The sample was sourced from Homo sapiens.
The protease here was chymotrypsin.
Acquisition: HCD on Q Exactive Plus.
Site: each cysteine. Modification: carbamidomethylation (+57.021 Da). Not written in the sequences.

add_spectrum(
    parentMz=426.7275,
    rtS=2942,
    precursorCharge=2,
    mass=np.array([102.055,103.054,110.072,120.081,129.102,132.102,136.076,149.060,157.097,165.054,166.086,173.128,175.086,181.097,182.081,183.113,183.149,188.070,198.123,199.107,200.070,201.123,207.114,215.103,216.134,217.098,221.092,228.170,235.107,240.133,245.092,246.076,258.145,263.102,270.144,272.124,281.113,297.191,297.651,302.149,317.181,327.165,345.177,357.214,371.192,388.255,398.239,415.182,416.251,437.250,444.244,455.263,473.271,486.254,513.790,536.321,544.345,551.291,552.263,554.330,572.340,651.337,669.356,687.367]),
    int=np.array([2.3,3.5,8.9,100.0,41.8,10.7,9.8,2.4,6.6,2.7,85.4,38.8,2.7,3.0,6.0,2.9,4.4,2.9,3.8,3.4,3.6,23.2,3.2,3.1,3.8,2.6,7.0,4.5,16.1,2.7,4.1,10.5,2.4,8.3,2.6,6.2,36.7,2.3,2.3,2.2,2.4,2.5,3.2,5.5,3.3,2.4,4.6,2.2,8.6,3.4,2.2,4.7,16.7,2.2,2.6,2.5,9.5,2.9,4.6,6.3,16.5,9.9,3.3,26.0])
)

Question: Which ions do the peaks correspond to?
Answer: [(166.086, "y1"), (281.113, "y2"), (216.134, "b2"), (317.181, "b3"), (416.251, "b4"), (473.271, "b5"), (572.340, "b6"), (687.367, "b7"), (263.102, "y2-H2O"), (198.123, "b2-H2O"), (199.107, "b2-NH3"), (398.239, "b4-H2O"), (455.263, "b5-H2O"), (554.330, "b6-H2O"), (669.356, "b7-H2O"), (388.255, "a4"), (544.345, "a6"), (129.102, "int. VG-CO"), (157.097, "int. VG"), (173.128, "int. TV-CO"), (183.113, "int. TV-H2O"), (201.123, "int. TV"), (215.103, "int. VD"), (240.133, "int. TVG-H2O"), (258.145, "int. TVG"), (272.124, "int. GVD"), (345.177, "int. STVG"), (357.214, "int. TVGV"), (371.192, "int. VGVD"), (120.081, "imm. F")]

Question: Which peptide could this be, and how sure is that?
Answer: KSTVGVDF (confidence 99%)